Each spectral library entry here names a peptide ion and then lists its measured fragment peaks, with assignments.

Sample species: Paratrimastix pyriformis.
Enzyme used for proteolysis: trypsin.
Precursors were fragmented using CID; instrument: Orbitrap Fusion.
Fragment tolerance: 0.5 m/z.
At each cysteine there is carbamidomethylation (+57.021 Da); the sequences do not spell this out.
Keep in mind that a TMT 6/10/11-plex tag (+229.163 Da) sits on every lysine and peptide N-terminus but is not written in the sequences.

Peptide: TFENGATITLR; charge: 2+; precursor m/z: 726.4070
  717.52: 100 <precursor-H2O 2+>
  704.60: 57
  845.57: 35 <y8>
  1296.86: 27
  1121.71: 27 <y10>
  607.33: 24 <b3>
  1297.97: 22
  1277.81: 21 <b10>
  1294.80: 21
  950.46: 20 <b7>
  1222.96: 18
  1164.71: 18 <b9>
  503.32: 15
  932.35: 15
  1063.65: 14 <b8>
  331.37: 14 <b1>
  1293.84: 13
  710.37: 13
  1045.57: 12 <b8-H2O>
  949.43: 11
  1295.78: 10
  230.39: 10
  695.27: 10
  708.66: 10
  974.54: 9 <y9>
  718.51: 9
  849.24: 9
  1259.81: 9 <b10-H2O>
  769.90: 7
  1146.74: 7 <b9-H2O>
  698.32: 6
  715.45: 6
  660.43: 6
  699.37: 6
  1279.94: 6
  478.31: 6 <b2>
  714.64: 5
  579.26: 5
  713.01: 5
  583.01: 5
  458.07: 5
  703.41: 5 <b4-H2O>
  1261.86: 5
  1278.96: 5 <b10 13C>
  1010.94: 5
  846.54: 5 <y8 13C>
  611.23: 5
  475.69: 5
  721.46: 5 <b4>
  532.25: 4
  502.28: 4
  778.27: 4
  1249.83: 4
  706.58: 4
  287.28: 4
  303.21: 4 <a1>
  827.09: 4
  693.23: 4
  416.62: 4
  948.33: 4
  451.91: 4
  886.22: 4
  626.15: 4
  1276.72: 4
  1015.53: 4
  682.74: 4
  624.45: 4
  849.88: 4
  446.37: 4
  450.24: 4
  573.75: 4
  920.62: 4
  885.29: 3
  560.78: 3
  248.32: 3
  628.17: 3
  667.55: 3
  919.35: 3
  685.49: 3
  731.70: 3
  504.15: 3
  1006.68: 3
  677.64: 3
  1260.68: 3
  821.43: 3
  372.31: 3 <y3-NH3>
  1019.58: 3
  533.39: 3
  765.03: 3
  564.77: 3
  612.19: 3
  1233.80: 3
  978.56: 3
  681.56: 3
  1046.66: 3
  1122.41: 3
  902.27: 3
  828.24: 3
  683.52: 3
  1120.63: 3
Assignment confidence: 0.99